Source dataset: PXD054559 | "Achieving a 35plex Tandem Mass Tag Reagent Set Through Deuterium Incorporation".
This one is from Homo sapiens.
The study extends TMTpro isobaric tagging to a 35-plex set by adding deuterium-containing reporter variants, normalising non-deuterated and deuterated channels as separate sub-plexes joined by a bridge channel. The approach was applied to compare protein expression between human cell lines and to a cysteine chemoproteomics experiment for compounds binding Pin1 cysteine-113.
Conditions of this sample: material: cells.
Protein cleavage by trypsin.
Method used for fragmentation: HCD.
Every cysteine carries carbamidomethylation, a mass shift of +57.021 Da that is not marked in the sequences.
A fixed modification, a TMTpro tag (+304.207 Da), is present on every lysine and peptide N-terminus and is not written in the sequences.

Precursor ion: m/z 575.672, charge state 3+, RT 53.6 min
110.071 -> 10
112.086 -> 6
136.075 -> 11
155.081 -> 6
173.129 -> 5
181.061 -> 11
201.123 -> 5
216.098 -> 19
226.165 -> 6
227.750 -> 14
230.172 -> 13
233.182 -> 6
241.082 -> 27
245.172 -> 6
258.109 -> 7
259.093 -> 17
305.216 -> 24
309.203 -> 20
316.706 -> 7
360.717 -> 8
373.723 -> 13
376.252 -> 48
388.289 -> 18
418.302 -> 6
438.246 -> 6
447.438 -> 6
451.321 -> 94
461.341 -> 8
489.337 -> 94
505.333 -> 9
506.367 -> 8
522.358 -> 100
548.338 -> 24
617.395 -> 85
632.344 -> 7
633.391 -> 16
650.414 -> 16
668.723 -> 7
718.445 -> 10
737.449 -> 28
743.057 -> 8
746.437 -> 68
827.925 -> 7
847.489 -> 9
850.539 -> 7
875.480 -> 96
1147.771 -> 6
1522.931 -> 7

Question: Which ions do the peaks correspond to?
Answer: y1 +K = 451.321, y1++ = 226.165, y2 +A = 522.358, y3 +Q = 650.414, y4 +S = 737.449, y5 +L = 850.539, b1 +A = 376.252, b2 +L = 489.337, b3 +Q = 617.395, b4 +E = 746.437, b5 +E = 875.480, y2-NH3 = 505.333, y3-NH3 = 633.391, y4-NH3++ = 360.717, a2 = 461.341, a4 = 718.445, a5 = 847.489, int. LS-CO = 173.129, int. LS = 201.123, int. SQ = 216.098, int. EE-H2O = 241.082, int. QE = 258.109, int. EE = 259.093, whole tag = 305.216

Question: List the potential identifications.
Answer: ALQEELSQAK
ID confidence: almost certain
Next best: n/a

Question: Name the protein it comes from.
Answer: FYVE and coiled-coil domain-containing protein 1 (FYCO1, Q9BQS8), residues 872 to 881.

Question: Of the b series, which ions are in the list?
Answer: b1, b2, b3, b4 and b5.

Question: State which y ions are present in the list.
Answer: y1, y2, y3, y4 and y5.